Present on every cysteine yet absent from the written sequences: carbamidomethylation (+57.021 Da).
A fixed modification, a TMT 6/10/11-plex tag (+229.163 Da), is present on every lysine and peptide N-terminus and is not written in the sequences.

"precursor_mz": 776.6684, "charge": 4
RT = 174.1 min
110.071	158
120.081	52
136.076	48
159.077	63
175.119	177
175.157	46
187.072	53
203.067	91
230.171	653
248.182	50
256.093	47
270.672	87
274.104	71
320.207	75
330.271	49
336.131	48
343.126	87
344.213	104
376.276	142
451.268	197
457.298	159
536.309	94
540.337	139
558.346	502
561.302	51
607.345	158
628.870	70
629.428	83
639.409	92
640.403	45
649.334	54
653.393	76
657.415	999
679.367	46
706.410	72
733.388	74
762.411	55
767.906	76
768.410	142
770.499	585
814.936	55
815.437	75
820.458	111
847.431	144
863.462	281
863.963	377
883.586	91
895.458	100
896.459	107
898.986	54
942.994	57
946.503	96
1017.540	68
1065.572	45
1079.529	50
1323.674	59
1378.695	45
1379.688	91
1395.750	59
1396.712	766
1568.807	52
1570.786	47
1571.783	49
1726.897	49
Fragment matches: {"immonium H": 110.071, "immonium Y": 136.076, "y1": 175.119, "whole tag": 230.171, "internal SDA-18": 256.093, "internal SDA": 274.104, "b1": 344.213, "y3": 451.268, "b2": 457.298, "b3-18": 540.337, "b3": 558.346, "b4-18": 639.409, "y5-64": 649.334, "b4": 657.415, "y6-64": 762.411, "b5": 770.499, "y13-64^2+": 863.462, "y13-64^2+ isotope": 863.963, "b6": 883.586, "y13^2+": 895.458}
Potential peptides:
#1 NLTVILSDASAPGEGEHKIM[+15.9949]DYIR (prob. 0.90)
Mods: oxidation on M20 | Theoretical neutral mass: 3102.6425 Da | Mass error: +0.6 ppm | Intensity explained: 56% | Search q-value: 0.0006 | Protein: 5'-3' exoribonuclease 2 (Xrn2, Q9DBR1) | Location: 190-213 | Taxon: Mus musculus | Observed mass: 3102.644 Da | Stretches of unproven order: S7-A11, P12-D21, Y22-I23

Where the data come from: organism=Mus musculus. Conditions of this sample: strain: C3H/10T1/2; material: cell lysate; extract: 4xS1m aptamer RNA pulldown, RNase A eluate. Proteins were cut into peptides with trypsin. Instrument: LTQ Orbitrap Elite (fragmentation by HCD).